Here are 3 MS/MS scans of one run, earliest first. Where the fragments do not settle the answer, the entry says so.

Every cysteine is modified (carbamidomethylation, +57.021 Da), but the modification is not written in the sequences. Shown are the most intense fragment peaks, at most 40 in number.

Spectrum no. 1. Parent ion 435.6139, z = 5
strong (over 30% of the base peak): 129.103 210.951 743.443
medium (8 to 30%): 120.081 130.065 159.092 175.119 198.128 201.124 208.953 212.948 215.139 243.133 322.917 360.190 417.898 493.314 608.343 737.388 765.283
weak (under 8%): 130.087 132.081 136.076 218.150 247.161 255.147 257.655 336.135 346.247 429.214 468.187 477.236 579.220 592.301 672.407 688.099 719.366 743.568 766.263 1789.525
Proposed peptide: IEWLESHQDADIEDFKAK
Confidence: very likely
Monoisotopic mass: 2173.0328 Da
Bond coverage: 7 of 17
Fragment annotation:
ion	m/z
imm F	120.081
y1-H2O	129.103
y1-NH3	130.087
imm W	159.092
y2-NH3	201.124
a2	215.139
y2	218.150
b2	243.133
y4++	247.161
y3	346.247
y6-H2O++	360.190
b3	429.214
int SHQD	468.187
y4	493.314
y5	608.343
y6	737.388

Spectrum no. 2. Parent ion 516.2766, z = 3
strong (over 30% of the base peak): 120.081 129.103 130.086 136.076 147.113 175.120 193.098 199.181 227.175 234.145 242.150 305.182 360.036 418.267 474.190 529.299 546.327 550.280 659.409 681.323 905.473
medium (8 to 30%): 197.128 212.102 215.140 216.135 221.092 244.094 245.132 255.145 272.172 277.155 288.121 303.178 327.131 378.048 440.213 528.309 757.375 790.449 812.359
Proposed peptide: ILN[+0.9840]QTADMLQLASK
Confidence: toss-up
Other contenders: ILNQ[+0.9840]TADMLQLASK [toss-up]
The doubt is over which residue is modified.
Fragment annotation (top candidate):
ion	m/z
y1-H2O	129.103
y1-NH3	130.086
y1	147.113
a2	199.181
y2-H2O	216.135
b2	227.175
y2	234.145
int LQ	242.150
int N[+0.9840]Q	244.094
int ML	245.132
int TAD	288.121
y3	305.182
y4	418.267
y5-H2O	528.309
y5-NH3	529.299
y5	546.327
y6	659.409
b7	757.375
y7	790.449
y8	905.473

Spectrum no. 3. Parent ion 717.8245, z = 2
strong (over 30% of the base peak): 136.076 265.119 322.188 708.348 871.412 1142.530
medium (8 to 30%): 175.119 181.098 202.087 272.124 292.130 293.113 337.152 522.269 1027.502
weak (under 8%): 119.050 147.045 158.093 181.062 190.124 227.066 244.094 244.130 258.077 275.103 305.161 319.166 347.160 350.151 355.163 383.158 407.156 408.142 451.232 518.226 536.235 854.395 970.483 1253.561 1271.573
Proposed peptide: YQ[+0.9840]DGVYWAEFR
Confidence: likely
Other contenders: YQDGVYWAEFR as its M+1 isotope [long shot]
Either deamidation, or the instrument picked a heavier isotope.
Fragment annotation (top candidate):
ion	m/z
imm Y	136.076
y1-NH3	158.093
y1	175.119
a2	265.119
int DGV	272.124
b2-H2O	275.103
b2	293.113
y2-NH3	305.161
y2	322.188
int YW	350.151
b3	408.142
y3	451.232
y4	522.269
y5	708.348
y6	871.412
y7	970.483
y8	1027.502
y9	1142.530
y10-H2O	1253.561
y10	1271.573

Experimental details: Taxon: Homo sapiens. Digestion was done with trypsin. Fragment ions were generated by HCD.